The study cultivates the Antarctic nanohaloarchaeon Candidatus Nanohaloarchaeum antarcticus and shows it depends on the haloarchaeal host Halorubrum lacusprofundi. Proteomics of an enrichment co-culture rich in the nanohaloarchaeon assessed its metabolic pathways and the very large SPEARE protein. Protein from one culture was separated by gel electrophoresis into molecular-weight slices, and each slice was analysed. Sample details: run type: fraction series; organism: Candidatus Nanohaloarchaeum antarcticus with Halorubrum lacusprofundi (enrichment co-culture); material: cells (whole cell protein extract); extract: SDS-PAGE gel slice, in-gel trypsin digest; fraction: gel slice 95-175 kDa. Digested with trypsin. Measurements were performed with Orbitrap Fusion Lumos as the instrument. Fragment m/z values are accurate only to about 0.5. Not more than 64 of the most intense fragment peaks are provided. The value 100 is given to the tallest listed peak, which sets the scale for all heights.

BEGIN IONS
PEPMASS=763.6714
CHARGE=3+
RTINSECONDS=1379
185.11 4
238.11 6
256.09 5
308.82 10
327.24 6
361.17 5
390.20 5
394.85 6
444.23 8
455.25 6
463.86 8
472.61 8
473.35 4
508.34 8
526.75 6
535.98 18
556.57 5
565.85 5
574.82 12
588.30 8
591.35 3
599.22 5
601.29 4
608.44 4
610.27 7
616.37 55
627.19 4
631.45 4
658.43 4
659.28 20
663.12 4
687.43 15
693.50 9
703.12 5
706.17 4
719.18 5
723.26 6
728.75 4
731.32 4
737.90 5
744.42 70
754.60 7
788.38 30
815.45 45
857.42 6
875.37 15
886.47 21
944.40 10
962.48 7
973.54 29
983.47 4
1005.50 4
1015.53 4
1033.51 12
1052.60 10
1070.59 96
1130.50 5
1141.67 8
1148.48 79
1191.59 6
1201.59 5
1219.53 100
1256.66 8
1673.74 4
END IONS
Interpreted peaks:
y_4	390.20
y_6	616.37
y_6++	308.82
y_7	687.43
y_8	744.42
y_9	815.45
y_10	886.47
y_11	973.54
y_12	1070.59
y_12++	535.98
y_13	1141.67
y_14	1256.66
b_4	444.23
b_6	588.30
b_7	659.28
b_8	788.38
b_8++	394.85
b_9	875.37
b_10	962.48
b_11	1033.51
b_12	1148.48
b_12++	574.82
b_13	1219.53
b_13++	610.27
b_16++	737.90
b_19	1673.74
y_12-H2O	1052.60
b_9-H2O	857.42
b_10-H2O	944.40
b_11-H2O	1015.53
b_11-H2O++	508.34
b_12-H2O	1130.50
b_12-H2O++	565.85
b_13-H2O	1201.59
b_13-H2O++	601.29
b_15-H2O++	693.50
a_11	1005.50
Candidate sequences:
  RGDDGSAESSADAPSAAGAPESAGR	99%
Mods: none
Elemental formula: C88H141N31O41
Precursor error: +1.0 ppm
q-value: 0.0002